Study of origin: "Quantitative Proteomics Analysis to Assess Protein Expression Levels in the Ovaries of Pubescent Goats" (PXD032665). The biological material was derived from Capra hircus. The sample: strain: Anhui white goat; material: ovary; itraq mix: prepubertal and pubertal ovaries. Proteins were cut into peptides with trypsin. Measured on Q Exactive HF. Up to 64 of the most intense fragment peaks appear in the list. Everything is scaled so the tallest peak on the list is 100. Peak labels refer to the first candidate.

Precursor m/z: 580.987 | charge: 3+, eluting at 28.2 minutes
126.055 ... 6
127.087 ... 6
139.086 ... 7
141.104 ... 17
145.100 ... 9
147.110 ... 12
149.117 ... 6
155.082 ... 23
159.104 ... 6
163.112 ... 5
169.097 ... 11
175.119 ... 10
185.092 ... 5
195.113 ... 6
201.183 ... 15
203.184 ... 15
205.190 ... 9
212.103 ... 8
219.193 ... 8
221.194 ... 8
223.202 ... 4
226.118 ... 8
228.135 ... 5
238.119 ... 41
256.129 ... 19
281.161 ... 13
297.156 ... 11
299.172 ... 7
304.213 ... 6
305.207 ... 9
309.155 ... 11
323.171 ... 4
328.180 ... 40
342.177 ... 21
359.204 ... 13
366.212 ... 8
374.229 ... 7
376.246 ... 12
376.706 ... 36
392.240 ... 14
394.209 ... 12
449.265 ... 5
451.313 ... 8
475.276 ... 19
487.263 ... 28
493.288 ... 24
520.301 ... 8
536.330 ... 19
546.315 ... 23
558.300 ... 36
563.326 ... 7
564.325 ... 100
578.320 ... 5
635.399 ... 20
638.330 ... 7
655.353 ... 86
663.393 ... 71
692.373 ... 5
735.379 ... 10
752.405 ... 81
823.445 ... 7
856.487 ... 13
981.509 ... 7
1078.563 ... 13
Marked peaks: 564.325 is b(3); 655.353 is y(7); 752.405 is y(8); 663.393 is b(4); 238.119 is internal-PGT-H2O; 328.180 is y(7)^2; 558.300 is y(6); 376.706 is y(8)^2; 487.263 is y(5); 493.288 is b(2); 155.082 is internal-PG; 546.315 is b(3)-H2O; 342.177 is y(3)-NH3; 635.399 is a(4); 256.129 is internal-PGT; 536.330 is a(3); 141.104 is internal-AP-CO; 1078.563 is y(12); 359.204 is y(3); 394.209 is internal-PPAGA; 297.156 is internal-PAGA; 169.097 is internal-AP; 735.379 is y(8)-NH3; 175.119 is y(1); 226.118 is internal-PAG; 981.509 is y(11); 823.445 is y(9); 638.330 is y(7)-NH3; 195.113 is internal-PP; 127.087 is internal-PG-CO; 185.092 is internal-PS; 323.171 is internal-PPAG
Potential peptides:
  (+304.21)-STAVPGTAPPAGAPSR (99%)
Elemental formula: C68[13C]7H125N22[15N]O24
Monoisotopic mass: 1739.9473 Da
Bond coverage: 11 of 15
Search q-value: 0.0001
Neutral mass: 1739.939 Da